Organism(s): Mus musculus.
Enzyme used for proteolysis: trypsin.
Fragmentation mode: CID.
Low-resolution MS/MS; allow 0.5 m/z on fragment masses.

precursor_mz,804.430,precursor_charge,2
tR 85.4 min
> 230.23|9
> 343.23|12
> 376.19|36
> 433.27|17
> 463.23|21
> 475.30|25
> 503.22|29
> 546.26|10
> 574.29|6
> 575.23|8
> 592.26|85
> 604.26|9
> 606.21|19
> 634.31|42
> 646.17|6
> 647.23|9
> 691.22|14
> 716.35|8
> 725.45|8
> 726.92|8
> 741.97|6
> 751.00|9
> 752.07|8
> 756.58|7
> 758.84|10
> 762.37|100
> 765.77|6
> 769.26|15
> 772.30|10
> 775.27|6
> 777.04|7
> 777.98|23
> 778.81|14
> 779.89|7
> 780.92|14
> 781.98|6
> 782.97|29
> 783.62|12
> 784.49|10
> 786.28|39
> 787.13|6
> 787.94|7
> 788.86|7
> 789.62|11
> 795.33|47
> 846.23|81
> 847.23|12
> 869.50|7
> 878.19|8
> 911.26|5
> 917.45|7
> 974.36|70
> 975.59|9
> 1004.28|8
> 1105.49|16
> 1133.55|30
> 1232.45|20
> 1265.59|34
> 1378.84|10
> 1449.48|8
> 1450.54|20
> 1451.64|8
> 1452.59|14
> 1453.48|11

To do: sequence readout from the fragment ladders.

Precursor record: m/z 804.430 | charge 2+ | neutral mass 1606.845 Da.

The y ladder begins at 19.018 (water plus a proton) and is read from the C-terminus:
y1 376.19: +357.17 = K(+229.16)
y3 604.26: +228.07 = maybe D + L/I, or E + V, or M + P, or N + N; order not shown
y4 691.22: +86.96 = S
y5 762.37: +71.15 = A
y7 974.36: +211.99 = maybe D + P, or L/I + V; order not shown
y8 1105.49: +131.13 = M
y9 1265.59: +160.10 = C(+57.02)
End of the y ladder to MH+: 342.26 = L/I with the terminal +229.16

b series, read from the N-terminus, beginning at a proton (1.007):
b1 343.23: +342.22 = L/I with the terminal +229.16
b2 503.22: +159.99 = C(+57.02)
b3 634.31: +131.09 = M
b5 846.23: +211.92 = maybe D + P, or L/I + V; order not shown
b6 917.45: +71.22 = A
b7 1004.28: +86.83 = S
b8 1133.55: +129.27 = E
b9 1232.45: +98.90 = V
From the last b ion to the whole peptide (MH+ - H2O): 357.39 = K(+229.16)

These singly charged ions give only part of the sequence: (+229.16)-LC(+57.02)M{211.92}ASEVK(+229.16). Mass does not tell L from I, so L stands for either.

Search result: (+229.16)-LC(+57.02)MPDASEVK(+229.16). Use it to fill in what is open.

211.92 = PD (calculated 212.080)
Total: 1606.846 Da calculated, 1606.845 Da from the precursor.

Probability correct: 99%
Explained peaks: 343.23 b1, 376.19 y1, 475.30 y2 or a2, 503.22 b2, 604.26 y3, 606.21 a3, 634.31 b3, 691.22 y4, 762.37 y5, 795.33 parent-18(2+), 846.23 b5, 847.23 b5 iso1, 917.45 b6, 974.36 y7, 1004.28 b7, 1105.49 y8, 1133.55 b8, 1232.45 b9, 1265.59 y9